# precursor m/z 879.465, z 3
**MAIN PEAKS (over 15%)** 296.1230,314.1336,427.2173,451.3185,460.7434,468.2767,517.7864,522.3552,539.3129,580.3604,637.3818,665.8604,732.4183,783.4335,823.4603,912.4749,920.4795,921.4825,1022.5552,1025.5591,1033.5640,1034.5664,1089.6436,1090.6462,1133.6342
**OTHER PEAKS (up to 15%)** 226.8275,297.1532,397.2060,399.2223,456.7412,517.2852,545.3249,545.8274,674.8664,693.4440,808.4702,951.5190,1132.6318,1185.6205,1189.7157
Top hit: [TMTpro]-YAPFEIPSEIYAQWDAK[TMTpro]
Assignment confidence: high
Molecular formula: C113[13C]14H184N22[15N]4O34 | Theoretical neutral mass: 2635.3819 Da | Matched intensity: 54% | Cleavages seen: 12 of 16 | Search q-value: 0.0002
Interpreted peaks:
296.1230 → PSE-H2O internal
314.1336 → PSE internal
427.2173 → EIPS internal
451.3185 → y1
468.2767 → b1
522.3552 → y2
539.3129 → b2
637.3818 → y3
783.4335 → b4
823.4603 → y4
912.4749 → b5
951.5190 → y5
1022.5552 → y6
1025.5591 → b6
1185.6205 → y7

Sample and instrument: enzyme=trypsin. Note that the instrument was Orbitrap Fusion Lumos.